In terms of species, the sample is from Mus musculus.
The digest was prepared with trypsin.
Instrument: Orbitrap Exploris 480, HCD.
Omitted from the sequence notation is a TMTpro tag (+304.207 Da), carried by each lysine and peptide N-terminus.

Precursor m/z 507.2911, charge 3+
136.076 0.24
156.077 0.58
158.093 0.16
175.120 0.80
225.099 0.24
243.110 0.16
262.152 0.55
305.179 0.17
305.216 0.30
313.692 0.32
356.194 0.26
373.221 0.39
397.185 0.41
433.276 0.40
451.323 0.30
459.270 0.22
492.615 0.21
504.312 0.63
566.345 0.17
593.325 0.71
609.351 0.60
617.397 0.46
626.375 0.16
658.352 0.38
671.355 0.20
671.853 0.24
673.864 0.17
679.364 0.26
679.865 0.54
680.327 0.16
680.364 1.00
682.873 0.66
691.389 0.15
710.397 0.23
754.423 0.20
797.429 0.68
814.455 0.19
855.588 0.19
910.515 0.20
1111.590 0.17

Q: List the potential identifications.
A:
- SNSLSTPRPTR (secure)

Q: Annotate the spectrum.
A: y1-NH3 158.093, y1 175.120, y5-NH3²⁺ 305.179, tag ion 305.216, y5²⁺ 313.692, y3-NH3 356.194, y3 373.221, b3 593.325, y5-NH3 609.351, y5 626.375, y6-NH3 710.397, y7-NH3 797.429, y7 814.455, y8-NH3 910.515, y10-NH3 1111.590